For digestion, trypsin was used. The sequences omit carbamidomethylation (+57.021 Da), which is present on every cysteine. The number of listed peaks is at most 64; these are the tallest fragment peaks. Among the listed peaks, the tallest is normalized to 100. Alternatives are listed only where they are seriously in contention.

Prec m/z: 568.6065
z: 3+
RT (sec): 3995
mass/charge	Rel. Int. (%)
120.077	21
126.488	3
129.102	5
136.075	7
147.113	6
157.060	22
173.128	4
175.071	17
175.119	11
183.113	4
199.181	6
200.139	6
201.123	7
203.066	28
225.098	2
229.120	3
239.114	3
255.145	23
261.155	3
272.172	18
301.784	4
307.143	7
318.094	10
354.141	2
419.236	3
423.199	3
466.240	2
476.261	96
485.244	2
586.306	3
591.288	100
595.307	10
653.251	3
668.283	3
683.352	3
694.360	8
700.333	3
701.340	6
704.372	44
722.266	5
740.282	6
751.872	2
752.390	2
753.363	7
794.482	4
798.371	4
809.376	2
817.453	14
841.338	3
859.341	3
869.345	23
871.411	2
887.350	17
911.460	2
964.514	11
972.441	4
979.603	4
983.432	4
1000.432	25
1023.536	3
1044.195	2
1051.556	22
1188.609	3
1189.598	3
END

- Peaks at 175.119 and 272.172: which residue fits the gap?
  Observed 97.053, residue mass 97.053, matched to proline (P).

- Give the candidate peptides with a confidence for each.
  {"SDDPTHSFLLDGFPR": "99%"}

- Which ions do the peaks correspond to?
  a2 175.07
y1 175.12
int(LD-CO) 201.12
b2 203.07
int(HS) 225.10
int(LD) 229.12
int(TH) 239.11
y2-NH3 255.15
y2 272.17
b3 318.09
y3 419.24
int(PTHS) 423.20
y4 476.26
y5 591.29
b6 653.25
int(PTHSFL) 683.35
y6 704.37
b7-H2O 722.27
b7 740.28
y7 817.45
b8-H2O 869.35
b8 887.35
y8 964.51
a9 972.44
b9 1000.43
y9 1051.56
y10 1188.61